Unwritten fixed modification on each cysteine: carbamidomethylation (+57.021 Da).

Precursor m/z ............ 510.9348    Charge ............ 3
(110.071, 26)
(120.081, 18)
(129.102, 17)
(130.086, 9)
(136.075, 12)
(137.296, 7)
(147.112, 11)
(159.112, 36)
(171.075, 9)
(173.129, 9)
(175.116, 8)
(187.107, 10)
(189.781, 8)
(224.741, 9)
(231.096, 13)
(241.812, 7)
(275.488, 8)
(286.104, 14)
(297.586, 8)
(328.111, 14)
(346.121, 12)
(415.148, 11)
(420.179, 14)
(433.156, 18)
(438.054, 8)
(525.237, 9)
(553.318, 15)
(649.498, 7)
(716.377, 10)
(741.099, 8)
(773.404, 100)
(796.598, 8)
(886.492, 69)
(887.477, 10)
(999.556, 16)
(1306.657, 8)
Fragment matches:
ion	m/z
y1 +R	175.116
y4 +HQL	553.318
y5 +Y	716.377
y6 +G	773.404
y7 +I	886.492
y8 +I	999.556
b2 +VS	187.107
a2	159.112
int TE	231.096
int DTE-H2O	328.111
int DTE	346.121
int SDTE	433.156
immonium H	110.071
immonium Y	136.075
Call: VSDTEIIGYHQLR
Confidence in the match: 0.99
Chemical formula: C67H107N19O22
Theoretical neutral mass: 1529.7838 Da
Mass error: -0.8 ppm
Explained intensity: 62%
Precursor neutral mass: 1529.783 Da

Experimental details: The analysed material came from Sordaria macrospora. Experimental condition: genotype: wild type; medium: SWG medium. Cleaved with trypsin. Acquisition details: instrument Q Exactive HF, fragmentation HCD.